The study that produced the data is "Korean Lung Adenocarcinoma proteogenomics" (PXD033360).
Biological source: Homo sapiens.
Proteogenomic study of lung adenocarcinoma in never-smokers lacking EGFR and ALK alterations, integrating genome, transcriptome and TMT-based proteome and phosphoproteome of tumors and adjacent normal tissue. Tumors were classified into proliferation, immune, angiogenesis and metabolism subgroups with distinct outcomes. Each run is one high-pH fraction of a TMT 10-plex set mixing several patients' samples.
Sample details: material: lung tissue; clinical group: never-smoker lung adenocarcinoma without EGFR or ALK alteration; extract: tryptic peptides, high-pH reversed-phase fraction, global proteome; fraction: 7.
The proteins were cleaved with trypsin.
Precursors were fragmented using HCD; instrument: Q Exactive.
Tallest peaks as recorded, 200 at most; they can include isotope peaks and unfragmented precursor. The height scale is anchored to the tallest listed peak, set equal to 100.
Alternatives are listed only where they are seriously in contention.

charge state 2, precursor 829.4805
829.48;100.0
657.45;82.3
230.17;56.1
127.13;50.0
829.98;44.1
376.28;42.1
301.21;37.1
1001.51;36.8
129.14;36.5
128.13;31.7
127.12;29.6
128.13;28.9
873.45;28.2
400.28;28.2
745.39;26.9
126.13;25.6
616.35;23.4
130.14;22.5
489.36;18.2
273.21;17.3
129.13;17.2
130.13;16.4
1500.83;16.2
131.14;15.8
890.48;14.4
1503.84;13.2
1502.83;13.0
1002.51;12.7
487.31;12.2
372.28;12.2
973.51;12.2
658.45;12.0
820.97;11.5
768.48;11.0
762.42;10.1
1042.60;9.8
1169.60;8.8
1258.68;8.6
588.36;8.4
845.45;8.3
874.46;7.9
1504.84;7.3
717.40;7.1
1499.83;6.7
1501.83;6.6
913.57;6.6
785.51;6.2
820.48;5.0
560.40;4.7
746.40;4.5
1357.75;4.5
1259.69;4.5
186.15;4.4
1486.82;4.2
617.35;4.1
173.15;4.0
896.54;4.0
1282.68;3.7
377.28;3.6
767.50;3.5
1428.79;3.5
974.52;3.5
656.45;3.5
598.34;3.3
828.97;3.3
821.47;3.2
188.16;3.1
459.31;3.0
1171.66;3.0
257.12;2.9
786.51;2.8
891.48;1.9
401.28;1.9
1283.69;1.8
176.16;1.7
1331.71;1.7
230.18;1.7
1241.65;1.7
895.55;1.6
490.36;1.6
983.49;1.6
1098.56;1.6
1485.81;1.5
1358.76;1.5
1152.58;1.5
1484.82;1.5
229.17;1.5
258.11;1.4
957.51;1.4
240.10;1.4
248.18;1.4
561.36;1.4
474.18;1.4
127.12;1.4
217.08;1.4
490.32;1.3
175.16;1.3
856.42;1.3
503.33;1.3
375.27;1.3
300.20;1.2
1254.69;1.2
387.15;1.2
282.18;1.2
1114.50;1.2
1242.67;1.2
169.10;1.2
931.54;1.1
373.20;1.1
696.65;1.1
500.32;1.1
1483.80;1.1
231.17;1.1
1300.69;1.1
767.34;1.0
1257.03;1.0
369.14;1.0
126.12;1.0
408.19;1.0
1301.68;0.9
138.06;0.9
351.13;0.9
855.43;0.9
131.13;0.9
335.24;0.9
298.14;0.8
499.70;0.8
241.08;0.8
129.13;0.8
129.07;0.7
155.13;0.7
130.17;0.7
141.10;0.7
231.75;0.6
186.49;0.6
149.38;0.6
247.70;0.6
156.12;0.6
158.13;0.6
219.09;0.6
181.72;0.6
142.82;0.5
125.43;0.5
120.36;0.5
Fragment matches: 829.48 (precursor++), 657.45 (y4), 230.17 (tag ion), 127.13 (reporter ion), 829.98 (precursor++ 13C), 376.28 (y1), 301.21 (b1), 1001.51 (b7), 129.14 (reporter ion), 128.13 (reporter ion), 127.12 (reporter ion), 128.13 (reporter ion), 873.45 (b6), 400.28 (b2), 745.39 (b5), 126.13 (reporter ion), 616.35 (b4), 130.14 (reporter ion), 489.36 (y2), 273.21 (a1), 129.13 (reporter ion), 130.13 (reporter ion), 131.14 (reporter ion), 1002.51 (b7 13C), 487.31 (b3), 372.28 (a2), 973.51 (a7), 658.45 (y4 13C), 820.97 (precursor-NH3++), 768.48 (y5-NH3), 1042.60 (y7), 1169.60 (b9), 1258.68 (y9), 588.36 (a4), 845.45 (a6), 874.46 (b6 13C), 717.40 (a5), 913.57 (y6), 785.51 (y5), 820.48 (precursor-H2O++), 560.40 (y3), 746.40 (b5 13C), 1357.75 (y10), 1259.69 (y9 13C), 617.35 (b4 13C), 896.54 (y6-NH3), 1282.68 (b10), 377.28 (y1 13C), 974.52 (a7 13C), 598.34 (b4-H2O), 821.47 (precursor-NH3++ 13C), 459.31 (a3), 257.12 (internal QQ), 401.28 (b2 13C), 1283.69 (b10 13C), 1241.65 (y9-NH3), 490.36 (y2 13C), 983.49 (b7-H2O), 1098.56 (b8), 1358.76 (y10 13C), 1152.58 (b9-NH3), 258.11 (internal EQ), 240.10 (internal EQ-H2O), 474.18 (internal SEEQ), 127.12 (reporter ion), 217.08 (internal SE), 856.42 (b6-NH3), 1254.69 (a10), 387.15 (internal EEQ), 282.18 (internal PAL), 169.10 (internal PA), 231.17 (tag ion 13C), 369.14 (internal EEQ-H2O), 126.12 (reporter ion), 855.43 (b6-H2O), 131.13 (reporter ion), 129.13 (reporter ion), 141.10 (internal PA-CO)
Call: [TMT6plex]-AVSEEQQPALK[TMT6plex]
Probability correct: 99%
Calculated monoisotopic mass: 1656.9452 Da; Cleavages seen: 10 of 10; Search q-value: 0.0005; Protein: ATP-binding cassette sub-family F member 1 (ABCF1, Q8NE71); Position in protein: 164-174; Species: Homo sapiens; Neutral mass: 1656.946 Da; Stretches of unproven order: none